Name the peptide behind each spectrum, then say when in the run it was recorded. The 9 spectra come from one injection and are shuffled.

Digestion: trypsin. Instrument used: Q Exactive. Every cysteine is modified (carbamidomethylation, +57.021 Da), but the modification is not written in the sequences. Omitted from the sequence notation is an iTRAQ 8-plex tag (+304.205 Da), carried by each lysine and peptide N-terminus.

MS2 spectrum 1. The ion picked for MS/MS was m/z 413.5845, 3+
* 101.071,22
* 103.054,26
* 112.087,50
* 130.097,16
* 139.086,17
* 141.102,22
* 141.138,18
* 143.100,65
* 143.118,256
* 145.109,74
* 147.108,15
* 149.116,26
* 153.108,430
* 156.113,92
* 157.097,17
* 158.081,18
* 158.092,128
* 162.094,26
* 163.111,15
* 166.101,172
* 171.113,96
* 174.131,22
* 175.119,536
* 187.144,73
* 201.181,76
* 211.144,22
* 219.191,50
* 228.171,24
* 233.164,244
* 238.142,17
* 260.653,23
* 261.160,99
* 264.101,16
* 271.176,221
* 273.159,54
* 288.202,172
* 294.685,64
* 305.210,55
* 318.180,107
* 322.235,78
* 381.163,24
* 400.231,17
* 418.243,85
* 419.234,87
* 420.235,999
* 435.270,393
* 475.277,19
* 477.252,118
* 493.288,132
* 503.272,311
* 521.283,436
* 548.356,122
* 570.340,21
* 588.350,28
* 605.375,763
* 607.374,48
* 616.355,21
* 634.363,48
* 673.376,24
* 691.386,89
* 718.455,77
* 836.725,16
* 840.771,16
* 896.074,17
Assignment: DTLGLFLR (confidence 99%)
Peak assignments: 175.119 (y1), 288.202 (y2), 435.270 (y3), 548.356 (y4), 605.375 (y5), 718.455 (y6), 420.235 (b1), 521.283 (b2), 634.363 (b3), 691.386 (b4), 158.092 (y1-NH3), 271.176 (y2-NH3), 418.243 (y3-NH3), 588.350 (y5-NH3), 503.272 (b2-H2O), 616.355 (b3-H2O), 673.376 (b4-H2O), 493.288 (a2), 143.118 (int LG-CO), 171.113 (int LG), 233.164 (int LF-CO), 261.160 (int LF), 318.180 (int GLF), 112.087 (R-NH3 immonium), 305.210 (whole tag)
RT: 50.9 min

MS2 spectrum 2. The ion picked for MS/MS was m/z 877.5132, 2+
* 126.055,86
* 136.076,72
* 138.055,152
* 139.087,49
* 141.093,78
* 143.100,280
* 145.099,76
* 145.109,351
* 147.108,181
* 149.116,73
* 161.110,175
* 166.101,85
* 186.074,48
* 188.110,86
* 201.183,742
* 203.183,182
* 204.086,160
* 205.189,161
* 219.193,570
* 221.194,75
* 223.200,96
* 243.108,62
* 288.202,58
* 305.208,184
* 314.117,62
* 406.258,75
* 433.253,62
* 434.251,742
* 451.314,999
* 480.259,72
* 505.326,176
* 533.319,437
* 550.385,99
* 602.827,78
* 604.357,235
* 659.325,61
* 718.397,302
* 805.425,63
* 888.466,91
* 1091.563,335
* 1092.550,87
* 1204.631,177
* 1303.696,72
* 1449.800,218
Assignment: EVANSTANLVK (confidence 99%)
Peak assignments: 451.314 (y1), 550.385 (y2), 434.251 (b1), 533.319 (b2), 604.357 (b3), 718.397 (b4), 805.425 (b5), 1091.563 (b8), 1204.631 (b9), 1303.696 (b10), 888.466 (b6-H2O), 406.258 (a1), 505.326 (a2), 305.208 (whole tag)
RT: 18.1 min

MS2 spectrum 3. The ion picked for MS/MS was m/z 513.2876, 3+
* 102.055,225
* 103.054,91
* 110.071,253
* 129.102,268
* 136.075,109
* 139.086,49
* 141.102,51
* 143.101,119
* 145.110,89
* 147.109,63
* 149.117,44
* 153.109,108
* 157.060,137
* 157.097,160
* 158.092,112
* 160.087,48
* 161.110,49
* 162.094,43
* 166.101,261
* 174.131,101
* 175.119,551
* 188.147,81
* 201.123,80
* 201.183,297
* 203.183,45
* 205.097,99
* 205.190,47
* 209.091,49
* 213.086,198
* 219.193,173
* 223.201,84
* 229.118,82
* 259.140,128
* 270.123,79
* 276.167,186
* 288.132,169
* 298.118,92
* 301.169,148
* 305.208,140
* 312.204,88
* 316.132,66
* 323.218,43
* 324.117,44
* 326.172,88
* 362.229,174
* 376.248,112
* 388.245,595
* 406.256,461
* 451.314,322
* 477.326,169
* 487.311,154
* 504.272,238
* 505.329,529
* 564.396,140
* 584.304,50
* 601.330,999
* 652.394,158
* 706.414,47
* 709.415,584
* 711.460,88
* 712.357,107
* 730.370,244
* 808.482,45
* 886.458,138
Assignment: TVFGVEPDLTR (confidence 99%)
Peak assignments: 175.119 (y1), 276.167 (y2), 504.272 (y4), 601.330 (y5), 301.169 (y5^2+), 730.370 (y6), 886.458 (y8), 406.256 (b1), 505.329 (b2), 652.394 (b3), 709.415 (b4), 808.482 (b5), 158.092 (y1-NH3), 259.140 (y2-NH3), 584.304 (y5-NH3), 712.357 (y6-H2O), 487.311 (b2-H2O), 477.326 (a2), 129.102 (int GV-CO), 157.097 (int GV), 201.123 (int VE-CO), 205.097 (int FG), 213.086 (int PD), 229.118 (int VE), 326.172 (int VEP), 102.055 (E immonium)
RT: 38.1 min

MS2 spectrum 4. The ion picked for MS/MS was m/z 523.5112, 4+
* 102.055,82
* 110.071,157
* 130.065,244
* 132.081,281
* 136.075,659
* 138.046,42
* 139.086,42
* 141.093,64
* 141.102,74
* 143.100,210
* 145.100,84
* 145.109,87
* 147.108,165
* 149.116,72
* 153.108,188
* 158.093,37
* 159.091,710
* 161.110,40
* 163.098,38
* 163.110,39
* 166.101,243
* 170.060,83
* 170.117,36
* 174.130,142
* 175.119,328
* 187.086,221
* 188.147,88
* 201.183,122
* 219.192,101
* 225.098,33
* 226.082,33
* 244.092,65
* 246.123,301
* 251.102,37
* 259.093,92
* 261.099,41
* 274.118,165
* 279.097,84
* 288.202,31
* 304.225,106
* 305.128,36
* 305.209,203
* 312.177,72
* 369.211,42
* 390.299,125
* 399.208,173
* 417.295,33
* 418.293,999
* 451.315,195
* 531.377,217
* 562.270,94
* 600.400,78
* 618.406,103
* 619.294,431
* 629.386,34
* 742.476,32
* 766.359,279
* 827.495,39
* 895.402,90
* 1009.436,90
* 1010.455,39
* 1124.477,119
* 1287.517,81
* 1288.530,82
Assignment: LISWYDNEFGYSHR (confidence 99%)
Peak assignments: 175.119 (y1), 312.177 (y2), 399.208 (y3), 562.270 (y4), 619.294 (y5), 766.359 (y6), 895.402 (y7), 1009.436 (y8), 1124.477 (y9), 1287.517 (y10), 418.293 (b1), 531.377 (b2), 618.406 (b3), 158.093 (y1-NH3), 600.400 (b3-H2O), 390.299 (a1), 225.098 (int SH), 226.082 (int NE-H2O), 244.092 (int NE), 246.123 (int SW-CO), 251.102 (int YS), 274.118 (int SW), 279.097 (int YD), 102.055 (E immonium), 110.071 (H immonium), 136.075 (Y immonium), 159.091 (W immonium), 305.209 (whole tag), 1288.530 (y10 13C)
RT: 56.1 min

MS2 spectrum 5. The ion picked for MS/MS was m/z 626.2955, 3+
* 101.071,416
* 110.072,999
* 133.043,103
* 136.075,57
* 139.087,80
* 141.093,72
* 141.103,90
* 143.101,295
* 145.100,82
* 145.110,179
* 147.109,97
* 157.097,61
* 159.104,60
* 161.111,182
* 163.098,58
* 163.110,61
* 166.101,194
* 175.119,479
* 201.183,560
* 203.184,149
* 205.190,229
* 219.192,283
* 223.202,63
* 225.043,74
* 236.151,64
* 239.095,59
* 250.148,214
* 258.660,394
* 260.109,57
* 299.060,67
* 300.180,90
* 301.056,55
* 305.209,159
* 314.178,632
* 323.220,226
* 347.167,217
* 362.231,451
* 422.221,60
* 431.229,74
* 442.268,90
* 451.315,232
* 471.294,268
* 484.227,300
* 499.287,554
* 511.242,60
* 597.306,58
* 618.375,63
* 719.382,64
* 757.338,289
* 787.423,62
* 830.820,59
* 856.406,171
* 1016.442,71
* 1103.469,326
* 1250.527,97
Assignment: GHQFSCVCLHGDR (confidence 99%)
Peak assignments: 175.119 (y1), 347.167 (y3), 484.227 (y4), 597.306 (y5), 757.338 (y6), 856.406 (y7), 1016.442 (y8), 1103.469 (y9), 1250.527 (y10), 362.231 (b1), 499.287 (b2), 250.148 (b2^2+), 314.178 (b3^2+), 431.229 (b5^2+), 511.242 (b6^2+), 422.221 (b5-H2O^2+), 471.294 (a2), 101.071 (Q immonium), 110.072 (H immonium), 133.043 (C(cam) immonium), 305.209 (whole tag)
RT: 11.6 min

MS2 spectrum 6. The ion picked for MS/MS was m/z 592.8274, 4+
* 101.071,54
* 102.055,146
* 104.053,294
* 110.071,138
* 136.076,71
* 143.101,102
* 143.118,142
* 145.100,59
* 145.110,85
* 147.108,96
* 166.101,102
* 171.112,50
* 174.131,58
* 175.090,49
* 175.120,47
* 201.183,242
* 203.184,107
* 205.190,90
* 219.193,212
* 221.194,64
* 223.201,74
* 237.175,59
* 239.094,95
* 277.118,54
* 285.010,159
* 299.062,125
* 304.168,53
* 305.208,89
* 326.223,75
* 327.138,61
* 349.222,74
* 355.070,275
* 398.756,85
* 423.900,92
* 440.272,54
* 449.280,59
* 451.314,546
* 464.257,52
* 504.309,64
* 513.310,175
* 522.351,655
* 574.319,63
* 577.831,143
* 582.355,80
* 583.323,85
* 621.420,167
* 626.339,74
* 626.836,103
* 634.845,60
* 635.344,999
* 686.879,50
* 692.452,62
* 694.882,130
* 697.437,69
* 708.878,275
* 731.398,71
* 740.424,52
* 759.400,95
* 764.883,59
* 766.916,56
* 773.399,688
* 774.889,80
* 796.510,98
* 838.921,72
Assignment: RVHVTQEDFEMAVAK (confidence 99%)
Peak assignments: 451.314 (y1), 522.351 (y2), 621.420 (y3), 692.452 (y4), 697.437 (b3), 349.222 (b3^2+), 796.510 (b4), 398.756 (b4^2+), 449.280 (b5^2+), 513.310 (b6^2+), 577.831 (b7^2+), 635.344 (b8^2+), 423.900 (b8^3+), 708.878 (b9^2+), 773.399 (b10^2+), 838.921 (b11^2+), 440.272 (b5-H2O^2+), 504.309 (b6-H2O^2+), 626.339 (b8-H2O^2+), 626.836 (b8-NH3^2+), 764.883 (b10-NH3^2+), 143.118 (int AV-CO), 171.112 (int AV), 277.118 (int FE), 101.071 (Q immonium), 102.055 (E immonium), 104.053 (M immonium), 110.071 (H immonium)
RT: 27.6 min

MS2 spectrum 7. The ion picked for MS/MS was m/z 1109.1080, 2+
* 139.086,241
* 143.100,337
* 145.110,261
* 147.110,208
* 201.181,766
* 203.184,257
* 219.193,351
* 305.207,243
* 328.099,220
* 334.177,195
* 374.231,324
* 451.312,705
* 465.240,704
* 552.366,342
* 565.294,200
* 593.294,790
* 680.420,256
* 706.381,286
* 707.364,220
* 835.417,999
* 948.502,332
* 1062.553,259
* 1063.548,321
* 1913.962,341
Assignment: CQLEINFNTLQTK (confidence 99%)
Peak assignments: 451.312 (y1), 552.366 (y2), 680.420 (y3), 465.240 (b1), 593.294 (b2), 706.381 (b3), 835.417 (b4), 948.502 (b5), 1062.553 (b6), 565.294 (a2), 305.207 (whole tag), 1063.548 (b6 13C)
RT: 45.1 min

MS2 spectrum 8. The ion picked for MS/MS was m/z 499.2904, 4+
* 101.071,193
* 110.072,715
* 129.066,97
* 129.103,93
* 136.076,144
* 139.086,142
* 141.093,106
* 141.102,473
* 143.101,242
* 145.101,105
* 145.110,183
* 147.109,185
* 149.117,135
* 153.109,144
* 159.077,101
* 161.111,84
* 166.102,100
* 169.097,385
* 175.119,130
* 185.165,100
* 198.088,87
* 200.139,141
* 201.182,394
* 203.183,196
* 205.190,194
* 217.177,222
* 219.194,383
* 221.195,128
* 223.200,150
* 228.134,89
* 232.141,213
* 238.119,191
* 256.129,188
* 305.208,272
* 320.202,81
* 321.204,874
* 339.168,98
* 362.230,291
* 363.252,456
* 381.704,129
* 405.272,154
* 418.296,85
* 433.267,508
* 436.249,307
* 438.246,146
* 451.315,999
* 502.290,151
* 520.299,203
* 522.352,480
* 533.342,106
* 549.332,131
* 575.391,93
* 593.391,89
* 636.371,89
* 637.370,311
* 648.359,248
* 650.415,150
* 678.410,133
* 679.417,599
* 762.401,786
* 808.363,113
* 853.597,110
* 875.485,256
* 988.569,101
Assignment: GASQNIIPASTGAAK (confidence 99%)
Peak assignments: 451.315 (y1), 522.352 (y2), 593.391 (y3), 650.415 (y4), 362.230 (b1), 433.267 (b2), 520.299 (b3), 648.359 (b4), 762.401 (b5), 875.485 (b6), 988.569 (b7), 502.290 (b3-H2O), 405.272 (a2), 238.119 (int PAS-H2O), 256.129 (int PAS), 101.071 (Q immonium)
RT: 15.2 min

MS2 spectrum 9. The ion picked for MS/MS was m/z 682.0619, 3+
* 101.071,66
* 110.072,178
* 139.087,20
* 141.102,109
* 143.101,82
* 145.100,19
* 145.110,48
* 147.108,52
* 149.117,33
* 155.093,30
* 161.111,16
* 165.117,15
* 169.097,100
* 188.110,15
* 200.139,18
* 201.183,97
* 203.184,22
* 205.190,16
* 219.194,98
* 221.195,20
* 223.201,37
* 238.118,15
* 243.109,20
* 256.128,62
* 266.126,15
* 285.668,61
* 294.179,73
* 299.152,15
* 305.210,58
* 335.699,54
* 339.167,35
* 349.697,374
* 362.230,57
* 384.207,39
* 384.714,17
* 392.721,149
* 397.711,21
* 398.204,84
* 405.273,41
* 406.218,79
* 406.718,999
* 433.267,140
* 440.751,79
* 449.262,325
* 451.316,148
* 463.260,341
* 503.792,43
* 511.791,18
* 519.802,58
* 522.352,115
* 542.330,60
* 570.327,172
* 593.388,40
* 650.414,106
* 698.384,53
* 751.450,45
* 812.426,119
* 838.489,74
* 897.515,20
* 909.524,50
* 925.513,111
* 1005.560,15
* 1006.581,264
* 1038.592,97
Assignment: GAHQNIIPASTGAAK (confidence 99%)
Peak assignments: 451.316 (y1), 522.352 (y2), 593.388 (y3), 650.414 (y4), 751.450 (y5), 838.489 (y6), 909.524 (y7), 1006.581 (y8), 503.792 (y8^2+), 362.230 (b1), 433.267 (b2), 570.327 (b3), 285.668 (b3^2+), 698.384 (b4), 349.697 (b4^2+), 812.426 (b5), 406.718 (b5^2+), 925.513 (b6), 463.260 (b6^2+), 1038.592 (b7), 519.802 (b7^2+), 397.711 (b5-H2O^2+), 398.204 (b5-NH3^2+), 405.273 (a2), 542.330 (a3), 897.515 (a6), 141.102 (int PA-CO), 169.097 (int PA), 238.118 (int PAS-H2O), 243.109 (int QN), 256.128 (int PAS), 266.126 (int HQ), 101.071 (Q immonium), 110.072 (H immonium), 305.210 (whole tag)
RT: 11.6 min